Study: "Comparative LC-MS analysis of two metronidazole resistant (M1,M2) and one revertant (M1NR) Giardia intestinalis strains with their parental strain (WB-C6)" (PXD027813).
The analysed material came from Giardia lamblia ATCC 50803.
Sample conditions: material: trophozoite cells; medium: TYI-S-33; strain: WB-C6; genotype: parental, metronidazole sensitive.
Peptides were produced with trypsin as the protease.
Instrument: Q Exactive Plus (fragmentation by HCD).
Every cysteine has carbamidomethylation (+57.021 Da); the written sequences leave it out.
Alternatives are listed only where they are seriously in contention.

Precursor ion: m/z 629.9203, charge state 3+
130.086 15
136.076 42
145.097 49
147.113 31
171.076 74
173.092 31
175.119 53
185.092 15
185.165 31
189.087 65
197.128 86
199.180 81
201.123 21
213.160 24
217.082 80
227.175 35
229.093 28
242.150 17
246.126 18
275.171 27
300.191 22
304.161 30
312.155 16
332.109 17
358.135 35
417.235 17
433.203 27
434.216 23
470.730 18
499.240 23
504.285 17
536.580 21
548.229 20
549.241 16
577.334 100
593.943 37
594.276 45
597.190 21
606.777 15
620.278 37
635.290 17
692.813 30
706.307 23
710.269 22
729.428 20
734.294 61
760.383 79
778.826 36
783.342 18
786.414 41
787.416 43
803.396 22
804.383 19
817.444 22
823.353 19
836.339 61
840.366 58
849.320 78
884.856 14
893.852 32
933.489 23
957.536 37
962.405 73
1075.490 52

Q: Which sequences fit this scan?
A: TDDGDDGHLIDGEDEER (99%)

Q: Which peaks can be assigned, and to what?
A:
175.119 → y1
189.087 → a2
217.082 → b2
304.161 → y2
332.109 → b3
433.203 → y3
548.229 → y4
606.777 → y10²⁺
635.290 → y11²⁺
734.294 → y6
778.826 → y14²⁺
836.339 → y15²⁺
849.320 → y7
893.852 → y16²⁺
962.405 → y8
1075.490 → y9

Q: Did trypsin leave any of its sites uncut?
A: No.

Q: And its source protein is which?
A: Ankyrin repeat protein 1 (GL50803_007268, A8B3N5, Giardia intestinalis), residues 585 to 601.